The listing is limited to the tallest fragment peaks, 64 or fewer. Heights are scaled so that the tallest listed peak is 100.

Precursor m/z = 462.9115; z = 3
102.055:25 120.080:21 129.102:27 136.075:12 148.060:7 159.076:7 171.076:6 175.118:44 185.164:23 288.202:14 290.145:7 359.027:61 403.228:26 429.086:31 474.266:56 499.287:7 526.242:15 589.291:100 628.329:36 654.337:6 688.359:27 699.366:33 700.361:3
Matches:
1) KELQEAVDALDR, probability 0.99
Molecular formula: C58H99N17O22 | Calculated monoisotopic mass: 1385.7151 Da | Bond coverage: 8 of 11 | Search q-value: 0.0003 | Species: Pseudomonas putida | Neutral mass: 1385.713 Da | Order not fixed by the main ion series: K1-Q4
Peak identities: 102.06 is immonium E; 175.12 is y1; 290.15 is y2; 403.23 is y3; 474.27 is y4; 499.29 is b4; 589.29 is y5; 628.33 is b5; 688.36 is y6; 699.37 is b6

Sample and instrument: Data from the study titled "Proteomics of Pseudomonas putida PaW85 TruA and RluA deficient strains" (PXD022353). The sample under study is from Pseudomonas putida KT2440. Experimental condition: strain: PaW85 (KT2440 isogenic); material: whole cells; genotype: rluA deletion; medium: M9 glucose + casamino acids; time: mid-log phase. Digestion was done with trypsin. Instrument used: LTQ Orbitrap XL.